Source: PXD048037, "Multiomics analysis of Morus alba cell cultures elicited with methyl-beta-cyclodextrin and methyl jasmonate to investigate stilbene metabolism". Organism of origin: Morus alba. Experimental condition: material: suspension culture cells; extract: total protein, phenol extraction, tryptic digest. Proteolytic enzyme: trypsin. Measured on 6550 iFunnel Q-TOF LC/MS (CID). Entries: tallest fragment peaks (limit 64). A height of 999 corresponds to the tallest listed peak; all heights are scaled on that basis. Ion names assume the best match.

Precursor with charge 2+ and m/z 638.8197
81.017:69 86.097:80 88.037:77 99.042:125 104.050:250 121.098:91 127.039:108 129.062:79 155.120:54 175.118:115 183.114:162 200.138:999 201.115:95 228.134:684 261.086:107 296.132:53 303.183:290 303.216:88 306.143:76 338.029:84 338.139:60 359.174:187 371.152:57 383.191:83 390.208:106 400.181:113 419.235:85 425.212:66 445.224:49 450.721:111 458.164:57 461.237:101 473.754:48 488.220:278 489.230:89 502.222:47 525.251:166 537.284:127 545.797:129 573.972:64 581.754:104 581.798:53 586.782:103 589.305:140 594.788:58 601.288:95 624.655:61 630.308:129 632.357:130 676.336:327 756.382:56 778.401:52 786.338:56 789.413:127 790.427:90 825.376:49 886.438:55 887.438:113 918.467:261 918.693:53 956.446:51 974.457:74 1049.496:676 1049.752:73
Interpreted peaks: y1 +R (175.118), y3 +GA (303.183), y4 +S (390.208), y6 +QA (589.305), y7 +S (676.336), y8 +I (789.413), y9 +E (918.467), y10 +M (1049.496), y10²⁺ (525.251), y11²⁺ +I (581.798), b2 +NI (228.134), b3 +M (359.174), b4 +E (488.220), b8 (887.438), b9 +S (974.457), b9-H2O (956.446), a2 (200.138), p-NH3²⁺ (630.308), L/I immonium (86.097), M immonium (104.050)
Likeliest peptide: NIMEISQASGAR
Confidence: near certain, 99%
PTMs: none
Elemental formula: C51H89N17O19S
Monoisotopic mass: 1275.6241 Da
Share of listed intensity explained: 59%
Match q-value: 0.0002
From protein: RNA-binding protein Nova-1 (L484_007994, W9QT90)
Neutral mass: 1275.625 Da